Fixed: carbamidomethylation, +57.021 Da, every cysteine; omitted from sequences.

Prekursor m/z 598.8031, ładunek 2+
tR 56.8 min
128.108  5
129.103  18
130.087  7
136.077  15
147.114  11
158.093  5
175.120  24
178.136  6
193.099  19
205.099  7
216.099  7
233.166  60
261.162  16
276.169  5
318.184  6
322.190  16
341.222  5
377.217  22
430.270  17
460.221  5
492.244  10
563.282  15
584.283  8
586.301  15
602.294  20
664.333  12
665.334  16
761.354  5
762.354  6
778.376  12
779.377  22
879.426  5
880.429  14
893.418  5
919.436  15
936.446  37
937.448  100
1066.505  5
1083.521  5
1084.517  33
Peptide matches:
1) IFGTNTADTTR [99%]
Modified residues: none
Molecular formula: C50H81N15O19
Precursor mass error: +7.0 ppm
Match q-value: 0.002
Order not fixed by the main ion series: none
Peak labels:
  158.093 y1-17
  175.120 y1
  233.166 a2
  261.162 b2
  276.169 y2
  318.184 b3
  377.217 y3
  492.244 y4
  563.282 y5
  664.333 y6
  761.354 y7-17
  778.376 y7
  879.426 y8
  936.446 y9
  1083.521 y10

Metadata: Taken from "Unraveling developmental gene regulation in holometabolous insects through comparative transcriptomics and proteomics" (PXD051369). Species of origin: Bombyx mori. Recorded for this sample: material: whole animal; time: egg, freshly laid (white); stage: egg. Proteins were subjected to digestion with trypsin. The fragmentation method was HCD, and the measurements were made on Orbitrap Exploris 480.